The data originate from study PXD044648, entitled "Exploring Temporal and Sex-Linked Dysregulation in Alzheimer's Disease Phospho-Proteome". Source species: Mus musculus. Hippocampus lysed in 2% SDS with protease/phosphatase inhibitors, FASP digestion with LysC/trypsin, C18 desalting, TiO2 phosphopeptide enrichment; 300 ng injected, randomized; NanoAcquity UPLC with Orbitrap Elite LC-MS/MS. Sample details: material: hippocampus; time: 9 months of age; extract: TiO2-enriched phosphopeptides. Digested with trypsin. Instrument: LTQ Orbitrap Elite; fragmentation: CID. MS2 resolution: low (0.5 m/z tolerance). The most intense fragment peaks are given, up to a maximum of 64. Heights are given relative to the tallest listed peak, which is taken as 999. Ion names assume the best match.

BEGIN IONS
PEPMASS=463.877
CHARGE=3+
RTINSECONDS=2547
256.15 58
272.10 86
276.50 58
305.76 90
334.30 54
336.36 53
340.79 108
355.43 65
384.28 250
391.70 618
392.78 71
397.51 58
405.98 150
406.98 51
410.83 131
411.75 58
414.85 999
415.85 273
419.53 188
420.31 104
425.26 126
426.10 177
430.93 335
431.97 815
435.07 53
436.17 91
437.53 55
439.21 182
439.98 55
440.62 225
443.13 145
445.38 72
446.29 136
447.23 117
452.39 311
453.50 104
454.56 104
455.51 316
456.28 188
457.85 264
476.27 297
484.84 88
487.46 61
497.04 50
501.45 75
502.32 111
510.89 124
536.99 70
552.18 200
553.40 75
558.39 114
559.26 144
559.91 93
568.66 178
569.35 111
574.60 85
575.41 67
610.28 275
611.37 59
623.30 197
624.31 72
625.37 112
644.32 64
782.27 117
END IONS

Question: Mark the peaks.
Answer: 439.21 = y(3) +S[+79.9663]PR | 552.18 = y(4) +L | 340.79 = y(5)^2+ +Q | 384.28 = y(6)^2+ +S | 623.30 = b(5) | 476.27 = b(8)^2+ +SQL | 272.10 = y(2) or b(2) | 510.89 = b(9)-H3PO4^2+ or y(9)-H3PO4^2+ | 559.91 = b(9)^2+ or y(9)^2+ | 430.93 = precursor-H3PO4^3+ | 624.31 = b(5) iso1

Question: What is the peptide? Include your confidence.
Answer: RDSTYSQLS[+79.9663]PR - 0.99

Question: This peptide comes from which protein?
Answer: Protein phosphatase 1 regulatory subunit 29 (Elfn2, Q68FM6), residues 742 to 752.

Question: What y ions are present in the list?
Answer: y3, y4, y5 and y6.